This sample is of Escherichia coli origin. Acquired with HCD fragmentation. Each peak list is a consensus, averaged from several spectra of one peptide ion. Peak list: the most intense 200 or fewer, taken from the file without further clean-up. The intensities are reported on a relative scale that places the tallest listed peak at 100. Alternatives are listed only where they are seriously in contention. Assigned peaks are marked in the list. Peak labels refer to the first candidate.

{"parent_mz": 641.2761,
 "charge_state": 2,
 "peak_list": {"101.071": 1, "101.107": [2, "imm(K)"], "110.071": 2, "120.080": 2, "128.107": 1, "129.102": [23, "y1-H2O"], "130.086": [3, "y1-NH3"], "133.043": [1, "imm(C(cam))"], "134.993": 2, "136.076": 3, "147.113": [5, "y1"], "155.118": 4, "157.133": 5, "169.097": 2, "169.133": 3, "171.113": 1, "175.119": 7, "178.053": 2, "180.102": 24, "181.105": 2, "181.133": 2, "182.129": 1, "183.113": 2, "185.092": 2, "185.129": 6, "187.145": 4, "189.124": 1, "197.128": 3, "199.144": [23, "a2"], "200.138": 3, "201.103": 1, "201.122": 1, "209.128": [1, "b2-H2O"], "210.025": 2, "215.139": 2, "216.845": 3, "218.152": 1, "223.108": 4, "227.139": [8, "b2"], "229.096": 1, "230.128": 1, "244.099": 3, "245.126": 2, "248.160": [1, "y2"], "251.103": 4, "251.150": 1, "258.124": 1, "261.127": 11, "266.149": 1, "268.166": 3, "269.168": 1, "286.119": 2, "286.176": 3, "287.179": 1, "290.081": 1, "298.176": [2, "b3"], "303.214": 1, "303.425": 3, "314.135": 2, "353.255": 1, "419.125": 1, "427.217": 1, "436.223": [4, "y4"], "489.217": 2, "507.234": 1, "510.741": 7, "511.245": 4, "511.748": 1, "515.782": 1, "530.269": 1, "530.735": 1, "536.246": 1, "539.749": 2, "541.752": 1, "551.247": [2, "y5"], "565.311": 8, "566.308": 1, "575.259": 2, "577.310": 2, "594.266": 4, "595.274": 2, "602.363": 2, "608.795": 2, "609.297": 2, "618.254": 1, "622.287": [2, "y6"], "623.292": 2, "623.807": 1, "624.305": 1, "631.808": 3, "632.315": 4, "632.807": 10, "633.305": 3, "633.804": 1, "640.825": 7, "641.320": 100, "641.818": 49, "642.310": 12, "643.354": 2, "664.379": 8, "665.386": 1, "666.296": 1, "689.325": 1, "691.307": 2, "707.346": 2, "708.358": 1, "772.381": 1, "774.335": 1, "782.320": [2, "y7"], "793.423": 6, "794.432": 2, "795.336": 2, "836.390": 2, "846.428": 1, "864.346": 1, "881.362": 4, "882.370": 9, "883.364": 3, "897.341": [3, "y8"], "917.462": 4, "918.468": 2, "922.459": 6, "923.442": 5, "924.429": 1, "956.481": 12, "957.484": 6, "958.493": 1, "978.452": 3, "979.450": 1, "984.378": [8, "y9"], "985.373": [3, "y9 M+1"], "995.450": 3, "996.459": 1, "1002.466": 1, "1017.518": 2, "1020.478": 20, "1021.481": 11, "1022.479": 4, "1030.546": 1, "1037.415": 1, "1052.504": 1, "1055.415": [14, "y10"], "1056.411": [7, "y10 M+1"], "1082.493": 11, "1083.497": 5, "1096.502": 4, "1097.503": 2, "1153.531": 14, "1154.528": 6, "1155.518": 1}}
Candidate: (ac)-AIASDC(cam)ADGMTK - 99%
Mods: acetylation on the N-terminus and carbamidomethylation on C6
Formula: C50H84N14O21S2
Bonds covered: 9 of 11
Protein: Dihydrolipoyl dehydrogenase (lpdA, P0A9P0)
Protein positions: 387-398
Protein's organism: Escherichia coli